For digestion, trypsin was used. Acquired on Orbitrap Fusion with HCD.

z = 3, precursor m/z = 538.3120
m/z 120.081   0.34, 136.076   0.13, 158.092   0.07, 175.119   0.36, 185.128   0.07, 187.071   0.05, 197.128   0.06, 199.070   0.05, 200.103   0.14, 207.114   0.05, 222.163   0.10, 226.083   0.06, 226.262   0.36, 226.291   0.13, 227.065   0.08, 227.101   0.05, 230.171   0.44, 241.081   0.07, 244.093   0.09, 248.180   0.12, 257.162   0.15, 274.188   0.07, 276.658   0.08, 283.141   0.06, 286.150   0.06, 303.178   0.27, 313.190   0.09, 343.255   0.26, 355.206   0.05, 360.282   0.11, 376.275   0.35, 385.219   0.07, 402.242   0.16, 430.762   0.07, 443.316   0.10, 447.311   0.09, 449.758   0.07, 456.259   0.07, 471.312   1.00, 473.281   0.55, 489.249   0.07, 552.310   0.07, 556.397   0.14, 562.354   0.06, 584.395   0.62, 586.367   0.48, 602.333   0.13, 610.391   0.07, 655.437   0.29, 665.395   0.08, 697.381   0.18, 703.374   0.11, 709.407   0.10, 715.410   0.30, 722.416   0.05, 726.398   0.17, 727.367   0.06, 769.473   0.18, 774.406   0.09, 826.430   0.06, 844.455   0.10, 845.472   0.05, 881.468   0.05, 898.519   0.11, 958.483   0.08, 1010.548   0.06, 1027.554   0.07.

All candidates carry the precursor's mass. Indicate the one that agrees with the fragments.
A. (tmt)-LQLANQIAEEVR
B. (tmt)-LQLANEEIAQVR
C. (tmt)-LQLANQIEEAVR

Select B ((tmt)-LQLANEEIAQVR). Matched b and y ions by option: 9 for A, 15 for B and 9 for C.

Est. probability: 0.99
Assigned peaks: y_1 at 175.12, y_2 at 274.19, y_3 at 402.24, y_4 at 473.28, y_5 at 586.37, y_6 at 715.41, y_7 at 844.46, y_8 at 958.48, b_1 at 343.26, b_2 at 471.31, b_3 at 584.40, b_4 at 655.44, b_5 at 769.47, b_6 at 898.52, b_7 at 1027.55, y_1-NH3 at 158.09, y_2-NH3 at 257.16, y_3-NH3 at 385.22, y_4-NH3 at 456.26, y_7-H2O at 826.43, b_7-NH3 at 1010.55, a_2 at 443.32, a_3 at 556.40, int(LA) at 185.13, int(AQ) at 200.10, int(NE-H2O) at 226.08, int(NE) at 244.09, tag ion at 230.17